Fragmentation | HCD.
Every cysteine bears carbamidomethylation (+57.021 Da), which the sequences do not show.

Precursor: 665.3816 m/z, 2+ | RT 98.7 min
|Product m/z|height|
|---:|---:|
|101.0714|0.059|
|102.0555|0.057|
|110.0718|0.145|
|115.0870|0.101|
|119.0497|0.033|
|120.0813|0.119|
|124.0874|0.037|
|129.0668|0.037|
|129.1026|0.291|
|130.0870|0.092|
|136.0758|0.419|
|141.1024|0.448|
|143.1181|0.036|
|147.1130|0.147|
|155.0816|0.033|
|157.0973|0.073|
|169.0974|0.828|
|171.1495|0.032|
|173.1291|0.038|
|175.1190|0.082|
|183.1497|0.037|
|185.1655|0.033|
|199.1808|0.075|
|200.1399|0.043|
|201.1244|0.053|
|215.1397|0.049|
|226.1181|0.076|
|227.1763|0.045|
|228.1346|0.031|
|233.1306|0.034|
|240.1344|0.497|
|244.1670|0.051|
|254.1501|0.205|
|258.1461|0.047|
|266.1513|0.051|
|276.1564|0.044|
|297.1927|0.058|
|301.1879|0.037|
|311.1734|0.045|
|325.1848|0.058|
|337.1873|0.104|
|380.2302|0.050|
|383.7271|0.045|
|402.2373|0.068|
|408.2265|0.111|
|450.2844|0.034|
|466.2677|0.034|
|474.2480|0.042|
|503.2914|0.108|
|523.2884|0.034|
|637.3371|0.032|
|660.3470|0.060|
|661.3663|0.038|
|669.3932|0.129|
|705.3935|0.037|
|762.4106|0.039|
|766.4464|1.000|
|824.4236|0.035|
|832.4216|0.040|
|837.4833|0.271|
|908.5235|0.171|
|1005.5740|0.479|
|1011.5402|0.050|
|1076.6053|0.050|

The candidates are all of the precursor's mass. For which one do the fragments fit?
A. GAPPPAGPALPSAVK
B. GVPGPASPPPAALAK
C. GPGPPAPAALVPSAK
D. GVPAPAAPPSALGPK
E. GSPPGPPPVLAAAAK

Answer: D
b and y ions matched in the spectrum: 3 for A, 6 for B, 3 for C, 15 for D and 1 for E.

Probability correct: 0.99
Interpreted peaks: 147.1130 [y1] | 244.1670 [y2] | 301.1879 [y3] | 669.3932 [y7] | 766.4464 [y8] | 383.7271 [y8++] | 837.4833 [y9] | 908.5235 [y10] | 1005.5740 [y11] | 503.2914 [y11++] | 1076.6053 [y12] | 157.0973 [b2] | 254.1501 [b3] | 325.1848 [b4] | 661.3663 [b8] | 130.0870 [y1-NH3] | 129.1026 [a2] | 297.1927 [a4] | 141.1024 [PA-CO internal] | 155.0816 [GP internal] | 169.0974 [PA internal] | 240.1344 [APA internal] | 266.1513 [PAP internal] | 311.1734 [APAA internal] | 337.1873 [PAPA internal] | 408.2265 [PAPAA internal] | 466.2677 [PPSAL internal] | 523.2884 [PPSALG internal]